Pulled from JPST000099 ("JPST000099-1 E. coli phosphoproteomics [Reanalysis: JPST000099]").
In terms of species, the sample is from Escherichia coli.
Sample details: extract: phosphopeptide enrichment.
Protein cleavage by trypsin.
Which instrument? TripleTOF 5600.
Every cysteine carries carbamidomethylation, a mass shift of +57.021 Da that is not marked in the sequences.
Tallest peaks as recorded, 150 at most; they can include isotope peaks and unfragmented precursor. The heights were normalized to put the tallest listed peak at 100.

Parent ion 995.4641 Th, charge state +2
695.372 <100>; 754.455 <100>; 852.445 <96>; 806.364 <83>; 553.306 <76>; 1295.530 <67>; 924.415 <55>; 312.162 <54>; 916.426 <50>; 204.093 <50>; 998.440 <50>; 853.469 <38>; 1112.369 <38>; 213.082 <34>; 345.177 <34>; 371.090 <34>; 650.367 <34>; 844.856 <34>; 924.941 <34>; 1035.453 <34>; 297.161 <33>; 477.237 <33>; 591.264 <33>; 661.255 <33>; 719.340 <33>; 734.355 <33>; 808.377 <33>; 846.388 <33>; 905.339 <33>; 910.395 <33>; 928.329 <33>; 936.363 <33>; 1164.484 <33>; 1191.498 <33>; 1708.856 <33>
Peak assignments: 345.177 y3-NH3; 477.237 y4; 591.264 y5; 695.372 b7; 719.340 y6; 806.364 y7; 924.415 y16++; 1035.453 y9; 1295.530 y11
ID: AAPDVQLLM[+15.9949]NDSQNDQSK (fairly high)
Modified residues: oxidation on M9; Explained intensity: 30%; Cleavages seen: 7 of 17; From protein: D-galactose/methyl-galactoside binding periplasmic protein MglB (mglB, P0AEE5); Residues: 53-70; Taxon: Escherichia coli; Measured neutral mass: 1988.914 Da